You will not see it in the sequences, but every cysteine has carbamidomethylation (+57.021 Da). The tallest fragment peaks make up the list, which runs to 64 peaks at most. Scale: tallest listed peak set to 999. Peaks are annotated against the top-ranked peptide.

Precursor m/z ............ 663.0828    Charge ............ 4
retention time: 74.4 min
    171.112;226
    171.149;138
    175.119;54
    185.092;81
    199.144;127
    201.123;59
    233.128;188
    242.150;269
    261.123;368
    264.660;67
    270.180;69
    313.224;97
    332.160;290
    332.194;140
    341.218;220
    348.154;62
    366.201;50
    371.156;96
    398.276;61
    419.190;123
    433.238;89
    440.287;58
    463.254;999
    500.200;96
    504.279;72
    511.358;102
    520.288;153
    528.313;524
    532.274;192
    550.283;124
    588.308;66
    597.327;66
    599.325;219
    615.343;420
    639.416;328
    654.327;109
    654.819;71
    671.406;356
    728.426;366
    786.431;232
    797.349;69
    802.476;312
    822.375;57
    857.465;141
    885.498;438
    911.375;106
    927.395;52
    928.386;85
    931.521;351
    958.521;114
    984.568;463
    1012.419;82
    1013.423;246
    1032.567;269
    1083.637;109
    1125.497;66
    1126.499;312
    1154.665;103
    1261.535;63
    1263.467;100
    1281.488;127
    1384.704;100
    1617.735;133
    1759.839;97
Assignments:
332.194 y3 +GQK
528.313 y5 +PV
264.660 y5^2
615.343 y6 +S
728.426 y7 +L
857.465 y8 +E
958.521 y9 +T
1617.735 y15
398.276 b4
511.358 b5 +I
639.416 b7 +GA
802.476 b8 +Y
931.521 b9 +E
1032.567 b10 +T
597.327 y6-H2O
1384.704 b14-H2O
242.150 int. IGA
270.180 int. GLV
341.218 int. VIGA
371.156 int. PSGE
500.200 int. PSGEE
Leading candidate: KGLVIGAYETPSGEECTELSPVGQK (prob. 99%)
Modifications: only the fixed ones
Formula: C114H185N29O41S
Calculated monoisotopic mass: 2648.3003 Da
Error: +0.7 ppm
Backbone bonds with an ion: 12 of 24
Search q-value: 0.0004
From protein: Cytosol aminopeptidase (g.23098, A0A1B6G7K8)
Location: 28-52
Observed mass: 2648.302 Da
Specificity: one end was not made by the enzyme
Stretches of unproven order: K1-V4, G6-A7, P11-C16, P21-V22, G23-K25

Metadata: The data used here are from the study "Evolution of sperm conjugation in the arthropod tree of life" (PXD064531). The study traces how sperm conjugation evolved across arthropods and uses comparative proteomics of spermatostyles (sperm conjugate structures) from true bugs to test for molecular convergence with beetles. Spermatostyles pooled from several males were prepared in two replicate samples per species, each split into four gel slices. Sample details: organism: Cuerna striata; material: spermatostyles (pooled from several males); extract: SDS-PAGE gel slice, in-gel tryptic digest; fraction: gel slice 2. Protein digestion was performed with trypsin. MS instrument: Orbitrap Fusion Lumos.